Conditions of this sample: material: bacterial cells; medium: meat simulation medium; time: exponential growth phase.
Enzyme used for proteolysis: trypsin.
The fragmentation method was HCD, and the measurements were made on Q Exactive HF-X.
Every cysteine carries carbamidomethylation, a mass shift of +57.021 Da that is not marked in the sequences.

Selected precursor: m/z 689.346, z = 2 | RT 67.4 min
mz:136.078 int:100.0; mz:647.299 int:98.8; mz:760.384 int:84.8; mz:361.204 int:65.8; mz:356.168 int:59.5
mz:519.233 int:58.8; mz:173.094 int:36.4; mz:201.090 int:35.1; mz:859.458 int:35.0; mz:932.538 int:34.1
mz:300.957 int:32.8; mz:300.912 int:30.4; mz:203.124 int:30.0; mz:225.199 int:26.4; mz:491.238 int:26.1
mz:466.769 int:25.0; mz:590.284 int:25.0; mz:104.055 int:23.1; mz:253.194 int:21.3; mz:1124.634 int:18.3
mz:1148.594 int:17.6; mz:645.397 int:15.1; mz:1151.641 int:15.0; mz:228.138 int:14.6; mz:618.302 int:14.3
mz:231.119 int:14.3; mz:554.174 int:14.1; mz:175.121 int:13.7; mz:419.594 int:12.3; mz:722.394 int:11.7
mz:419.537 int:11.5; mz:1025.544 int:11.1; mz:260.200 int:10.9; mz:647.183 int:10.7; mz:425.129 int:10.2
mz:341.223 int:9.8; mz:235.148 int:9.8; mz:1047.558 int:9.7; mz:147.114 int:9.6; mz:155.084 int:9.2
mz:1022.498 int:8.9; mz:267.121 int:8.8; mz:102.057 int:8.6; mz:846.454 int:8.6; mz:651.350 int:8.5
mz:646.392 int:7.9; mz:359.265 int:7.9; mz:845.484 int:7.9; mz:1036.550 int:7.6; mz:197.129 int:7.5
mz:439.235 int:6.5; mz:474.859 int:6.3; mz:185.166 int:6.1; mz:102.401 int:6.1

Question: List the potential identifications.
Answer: {"(-17.03)-QLMYVLGGGDWR": "99%"}

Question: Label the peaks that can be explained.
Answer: immonium M (104.055), immonium Y (136.078), y1+ (175.121), a2+ (197.129), internal LGG (228.138), b3+ (356.168), y2+ (361.204), a4+ (491.238), b4+ (519.233), b5+ (618.302), y6+ (647.299), y7+ (760.384), y8+ (859.458)

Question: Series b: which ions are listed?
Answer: b3, b4 and b5.